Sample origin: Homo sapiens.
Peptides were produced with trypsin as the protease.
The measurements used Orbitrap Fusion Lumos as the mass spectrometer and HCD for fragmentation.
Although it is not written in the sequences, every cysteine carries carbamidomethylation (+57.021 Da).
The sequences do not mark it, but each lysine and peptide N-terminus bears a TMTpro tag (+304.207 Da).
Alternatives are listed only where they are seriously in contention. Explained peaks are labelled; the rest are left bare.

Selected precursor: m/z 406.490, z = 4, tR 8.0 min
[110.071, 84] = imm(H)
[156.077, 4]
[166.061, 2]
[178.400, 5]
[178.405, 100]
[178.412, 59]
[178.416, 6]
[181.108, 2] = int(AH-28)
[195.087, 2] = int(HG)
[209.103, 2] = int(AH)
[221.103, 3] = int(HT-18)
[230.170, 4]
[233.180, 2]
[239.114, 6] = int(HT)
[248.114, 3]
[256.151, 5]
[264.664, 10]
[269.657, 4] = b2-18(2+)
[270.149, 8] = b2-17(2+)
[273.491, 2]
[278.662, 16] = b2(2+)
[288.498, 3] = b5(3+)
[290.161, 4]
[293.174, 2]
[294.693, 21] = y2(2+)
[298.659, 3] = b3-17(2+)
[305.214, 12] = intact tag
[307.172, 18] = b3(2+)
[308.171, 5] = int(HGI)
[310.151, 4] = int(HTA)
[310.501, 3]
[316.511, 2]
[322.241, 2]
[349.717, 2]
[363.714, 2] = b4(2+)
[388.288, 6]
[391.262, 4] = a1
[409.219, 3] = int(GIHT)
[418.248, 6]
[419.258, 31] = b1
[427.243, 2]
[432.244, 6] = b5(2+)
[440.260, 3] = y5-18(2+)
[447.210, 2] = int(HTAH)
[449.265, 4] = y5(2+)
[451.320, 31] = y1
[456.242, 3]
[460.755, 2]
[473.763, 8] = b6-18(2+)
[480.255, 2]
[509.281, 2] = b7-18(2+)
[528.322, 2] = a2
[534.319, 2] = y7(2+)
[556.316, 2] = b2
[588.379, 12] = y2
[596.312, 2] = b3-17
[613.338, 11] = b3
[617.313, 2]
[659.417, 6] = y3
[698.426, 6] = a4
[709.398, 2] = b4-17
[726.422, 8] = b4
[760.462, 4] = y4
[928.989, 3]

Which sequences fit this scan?
NHGIHTAHK
Confidence in the match: high

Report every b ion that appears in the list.
b1, b2, b3, b4 and b5.

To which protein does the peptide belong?
Isoform 2 of Low molecular weight phosphotyrosine protein phosphatase (ACP1, P24666-2), residues 66 to 74.

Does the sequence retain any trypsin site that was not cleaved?
None.